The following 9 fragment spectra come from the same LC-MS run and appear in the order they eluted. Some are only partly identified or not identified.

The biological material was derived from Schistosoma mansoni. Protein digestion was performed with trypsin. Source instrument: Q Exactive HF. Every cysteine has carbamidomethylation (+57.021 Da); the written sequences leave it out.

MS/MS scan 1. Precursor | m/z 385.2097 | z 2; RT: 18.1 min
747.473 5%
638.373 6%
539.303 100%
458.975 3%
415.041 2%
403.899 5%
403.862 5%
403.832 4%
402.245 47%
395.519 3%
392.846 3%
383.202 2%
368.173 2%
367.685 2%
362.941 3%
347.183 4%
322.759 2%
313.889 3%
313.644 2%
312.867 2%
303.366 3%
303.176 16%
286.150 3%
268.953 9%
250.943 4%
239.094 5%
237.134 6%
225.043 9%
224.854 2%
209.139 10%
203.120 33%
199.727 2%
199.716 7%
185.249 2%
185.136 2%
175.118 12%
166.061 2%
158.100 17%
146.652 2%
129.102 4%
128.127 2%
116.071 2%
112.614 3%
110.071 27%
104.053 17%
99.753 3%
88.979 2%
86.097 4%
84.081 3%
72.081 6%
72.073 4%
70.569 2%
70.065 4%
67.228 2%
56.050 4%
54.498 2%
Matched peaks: none
Putative IDs: unidentified

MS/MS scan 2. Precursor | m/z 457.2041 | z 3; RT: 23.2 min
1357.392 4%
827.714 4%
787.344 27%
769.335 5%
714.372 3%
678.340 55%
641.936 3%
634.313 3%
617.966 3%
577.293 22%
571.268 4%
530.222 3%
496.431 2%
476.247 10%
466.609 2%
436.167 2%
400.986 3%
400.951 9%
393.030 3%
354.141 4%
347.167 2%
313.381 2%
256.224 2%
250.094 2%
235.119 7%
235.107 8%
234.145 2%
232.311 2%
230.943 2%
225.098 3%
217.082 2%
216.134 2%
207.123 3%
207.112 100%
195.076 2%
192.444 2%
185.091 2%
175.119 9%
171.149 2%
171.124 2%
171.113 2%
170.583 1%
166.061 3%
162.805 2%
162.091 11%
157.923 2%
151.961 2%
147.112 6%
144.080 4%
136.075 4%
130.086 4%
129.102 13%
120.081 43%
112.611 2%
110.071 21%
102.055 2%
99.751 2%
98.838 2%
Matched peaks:
* 147.112 = y1+ +K
* 234.145 = y2+ +S
* 571.268 = y5+ +YSS
* 787.344 = y7+ +SE
* 235.107 = b2+ +SF
* 129.102 = y1-H2O+
* 130.086 = y1-NH3+
* 216.134 = y2-H2O+
* 769.335 = y7-H2O+
* 207.112 = a2+
* 207.123 = PH-CO internal
* 217.082 = SE internal
* 225.098 = HS internal
* 235.119 = PH internal
* 354.141 = HSE internal
* 102.055 = Imm-E
* 110.071 = Imm-H
* 120.081 = Imm-F
* 136.075 = Imm-Y
Putative IDs:
  SFNPHSEYSSSK - fairly high, 90%
Explained intensity: 57% | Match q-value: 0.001

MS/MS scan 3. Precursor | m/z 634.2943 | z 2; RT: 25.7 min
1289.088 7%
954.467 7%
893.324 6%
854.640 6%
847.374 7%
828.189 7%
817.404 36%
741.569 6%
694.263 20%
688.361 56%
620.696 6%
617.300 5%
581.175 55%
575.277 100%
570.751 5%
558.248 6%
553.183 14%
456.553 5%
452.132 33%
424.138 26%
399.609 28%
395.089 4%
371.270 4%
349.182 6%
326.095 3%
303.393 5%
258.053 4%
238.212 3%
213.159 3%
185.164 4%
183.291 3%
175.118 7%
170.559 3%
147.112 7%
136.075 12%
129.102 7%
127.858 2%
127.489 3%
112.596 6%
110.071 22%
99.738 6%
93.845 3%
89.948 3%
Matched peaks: none
Putative IDs: not identified

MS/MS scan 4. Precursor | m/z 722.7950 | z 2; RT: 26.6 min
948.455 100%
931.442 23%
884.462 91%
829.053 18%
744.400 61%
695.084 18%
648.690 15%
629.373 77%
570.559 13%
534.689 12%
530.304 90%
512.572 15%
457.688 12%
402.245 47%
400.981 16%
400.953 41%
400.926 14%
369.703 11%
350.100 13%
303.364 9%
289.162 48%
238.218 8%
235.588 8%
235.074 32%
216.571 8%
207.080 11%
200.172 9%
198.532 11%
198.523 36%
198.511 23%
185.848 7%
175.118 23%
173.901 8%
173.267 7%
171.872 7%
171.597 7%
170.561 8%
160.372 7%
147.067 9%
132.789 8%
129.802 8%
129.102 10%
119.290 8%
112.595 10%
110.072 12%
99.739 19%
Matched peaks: none
Putative IDs: no reliable match

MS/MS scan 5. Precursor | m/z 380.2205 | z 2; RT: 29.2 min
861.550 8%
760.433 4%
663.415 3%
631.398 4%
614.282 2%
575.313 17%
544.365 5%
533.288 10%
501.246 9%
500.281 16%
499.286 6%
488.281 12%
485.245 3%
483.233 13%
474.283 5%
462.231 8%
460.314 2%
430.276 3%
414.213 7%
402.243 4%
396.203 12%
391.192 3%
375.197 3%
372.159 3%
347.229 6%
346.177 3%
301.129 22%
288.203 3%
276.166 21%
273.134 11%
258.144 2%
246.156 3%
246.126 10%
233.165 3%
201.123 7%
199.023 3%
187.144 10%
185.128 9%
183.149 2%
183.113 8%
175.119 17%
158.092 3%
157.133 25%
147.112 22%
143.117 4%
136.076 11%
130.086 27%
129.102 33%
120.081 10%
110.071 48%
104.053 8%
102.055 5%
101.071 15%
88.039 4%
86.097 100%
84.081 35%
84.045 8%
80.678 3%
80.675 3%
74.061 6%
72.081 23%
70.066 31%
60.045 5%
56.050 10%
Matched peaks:
* 175.119 = y1+ +R
* 276.166 = y2+ +T
* 391.192 = y3+ +D
* 462.231 = y4+ +A
* 575.313 = y5+ +L
* 185.128 = b2+ +AL
* 158.092 = y1-NH3+
* 157.133 = a2+
* 74.061 = Imm-T
* 86.097 = Imm-L/I
* 88.039 = Imm-D
Putative IDs:
  ALLADTR - medium, 80%

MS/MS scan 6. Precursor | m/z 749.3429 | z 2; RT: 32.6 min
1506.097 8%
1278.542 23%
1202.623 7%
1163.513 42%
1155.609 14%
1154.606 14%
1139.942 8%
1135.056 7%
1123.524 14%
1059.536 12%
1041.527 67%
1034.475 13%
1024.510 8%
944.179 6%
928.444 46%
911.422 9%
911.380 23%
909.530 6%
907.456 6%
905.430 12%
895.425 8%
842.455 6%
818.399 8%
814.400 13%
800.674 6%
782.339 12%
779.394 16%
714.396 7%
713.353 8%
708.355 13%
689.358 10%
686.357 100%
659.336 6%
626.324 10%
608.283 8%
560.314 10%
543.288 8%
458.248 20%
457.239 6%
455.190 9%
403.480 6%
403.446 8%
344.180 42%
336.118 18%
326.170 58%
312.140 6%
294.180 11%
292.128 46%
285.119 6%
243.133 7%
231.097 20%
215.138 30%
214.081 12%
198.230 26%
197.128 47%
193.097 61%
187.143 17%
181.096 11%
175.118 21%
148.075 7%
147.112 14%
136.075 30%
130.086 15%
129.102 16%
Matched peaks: none
Putative IDs: unidentified
Some peaks fit a peptide that may have been co-isolated: LTEIINTSHENVK (2+), giving y1+ 147.112, b2+ 215.138, b3+ 344.180, y5+ 626.324, y6+ 713.353, y7+ 814.400, y8+ 928.444, y9+ 1041.527

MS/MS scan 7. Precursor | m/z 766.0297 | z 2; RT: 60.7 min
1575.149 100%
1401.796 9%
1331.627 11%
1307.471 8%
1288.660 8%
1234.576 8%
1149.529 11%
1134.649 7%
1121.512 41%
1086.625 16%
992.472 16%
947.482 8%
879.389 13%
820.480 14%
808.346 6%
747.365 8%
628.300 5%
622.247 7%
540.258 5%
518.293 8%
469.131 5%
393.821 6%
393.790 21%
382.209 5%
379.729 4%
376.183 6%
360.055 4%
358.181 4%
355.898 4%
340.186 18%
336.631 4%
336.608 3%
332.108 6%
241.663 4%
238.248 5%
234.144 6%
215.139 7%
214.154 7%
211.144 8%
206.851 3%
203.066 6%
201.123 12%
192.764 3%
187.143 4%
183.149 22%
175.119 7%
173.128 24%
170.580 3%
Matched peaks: none
Putative IDs: no confident match

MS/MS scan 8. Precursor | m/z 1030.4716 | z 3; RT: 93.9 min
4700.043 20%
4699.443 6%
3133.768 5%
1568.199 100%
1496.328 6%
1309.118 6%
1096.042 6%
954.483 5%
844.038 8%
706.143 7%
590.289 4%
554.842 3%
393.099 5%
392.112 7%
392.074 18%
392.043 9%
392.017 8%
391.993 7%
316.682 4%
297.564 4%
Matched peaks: none
Putative IDs: not identified

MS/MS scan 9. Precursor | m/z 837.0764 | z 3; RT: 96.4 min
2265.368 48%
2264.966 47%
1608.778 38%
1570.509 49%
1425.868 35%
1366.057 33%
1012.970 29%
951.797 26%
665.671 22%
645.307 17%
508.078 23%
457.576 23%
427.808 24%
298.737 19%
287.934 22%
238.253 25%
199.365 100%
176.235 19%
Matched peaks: none
Putative IDs: none found